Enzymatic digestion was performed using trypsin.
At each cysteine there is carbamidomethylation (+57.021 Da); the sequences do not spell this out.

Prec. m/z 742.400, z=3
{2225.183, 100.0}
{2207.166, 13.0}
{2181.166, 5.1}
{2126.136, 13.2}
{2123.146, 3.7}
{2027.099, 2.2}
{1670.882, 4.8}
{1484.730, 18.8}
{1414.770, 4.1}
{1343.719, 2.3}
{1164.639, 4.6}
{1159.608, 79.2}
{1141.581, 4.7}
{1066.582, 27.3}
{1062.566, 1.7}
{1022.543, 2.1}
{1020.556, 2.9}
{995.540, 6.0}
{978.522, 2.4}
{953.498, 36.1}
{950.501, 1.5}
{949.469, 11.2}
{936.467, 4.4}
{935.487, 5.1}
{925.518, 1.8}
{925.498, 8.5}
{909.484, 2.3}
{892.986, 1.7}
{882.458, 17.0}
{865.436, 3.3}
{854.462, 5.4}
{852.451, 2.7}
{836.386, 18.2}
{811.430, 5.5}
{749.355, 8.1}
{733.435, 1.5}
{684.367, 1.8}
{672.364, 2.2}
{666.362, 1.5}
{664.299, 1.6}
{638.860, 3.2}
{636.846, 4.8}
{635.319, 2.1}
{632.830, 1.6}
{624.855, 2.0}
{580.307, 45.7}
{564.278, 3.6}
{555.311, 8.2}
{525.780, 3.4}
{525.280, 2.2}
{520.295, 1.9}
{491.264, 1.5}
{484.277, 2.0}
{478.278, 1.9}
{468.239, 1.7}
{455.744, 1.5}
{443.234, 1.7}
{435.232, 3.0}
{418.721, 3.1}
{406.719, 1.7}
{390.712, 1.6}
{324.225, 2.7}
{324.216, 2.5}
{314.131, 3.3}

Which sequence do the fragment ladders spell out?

The precursor sits at m/z 742.400 with charge 3+, so the neutral mass is 2224.178 Da.

Beginning at water plus a proton (19.018), read the y ions from the C-terminus:
y 435.232: +416.214 = an unread stretch
y 564.278: +129.046 = E
y 635.319: +71.041 = A
y 749.355: +114.036 = N
y 836.386: +87.031 = S
y 949.469: +113.083 = L/I
y 1062.566: +113.097 = L/I
y 1159.608: +97.042 = P
y 1343.719: +184.111 = possibly A + L/I
y 1414.770: +71.051 = A
y 1670.882: +256.112 = a mass that would fit Q + Q
y 2027.099: +356.217 = an unread stretch
Difference between MH+ and the last y ion: 198.09 = possibly P + T

The b series goes from the N-terminus, and its starting value is a proton (1.007):
b 314.131: +313.124 = an unread stretch
b 555.311: +241.180 = possibly K + L/I
b 811.430: +256.119 = a mass that would fit Q + Q
b 882.458: +71.028 = A
b 953.498: +71.040 = A
b 1066.582: +113.084 = L/I

The complement of y 2027.099 lies 115.04 from b 314.131: D

Putting the steps together: [gap 198.09]D[gap 241.180][gap 256.119]AALPLLSNAE[gap 416.214]. This is not a full sequence. L stands for leucine or isoleucine, which have the same mass.

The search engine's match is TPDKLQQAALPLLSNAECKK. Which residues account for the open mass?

- TP: calculated 198.100, observed 198.09
- KL: calculated 241.179, observed 241.180
- QQ: calculated 256.117, observed 256.119
- C(cam)KK: calculated 416.221, observed 416.214
Peptide mass: 2224.189 Da (calculated).

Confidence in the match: 0.99
Ions assigned: 314.131 is b3; 324.225 is int. LPL; 435.232 is y3; 468.239 is b9-H2O++; 525.280 is b10-NH3++; 555.311 is b5; 564.278 is y4; 580.307 is y10++; 635.319 is y5; 636.846 is y11++; 638.860 is b12++; 672.364 is y12++; 749.355 is y6; 811.430 is b7; 836.386 is y7; 854.462 is a8; 865.436 is b8-NH3; 882.458 is b8; 925.498 is a9; 935.487 is b9-H2O; 936.467 is b9-NH3; 949.469 is y8; 953.498 is b9; 1062.566 is y9; 1066.582 is b10; 1141.581 is y10-H2O; 1159.608 is y10; 1343.719 is y12; 1414.770 is y13; 1670.882 is y15; 2027.099 is y18; 2225.183 is prec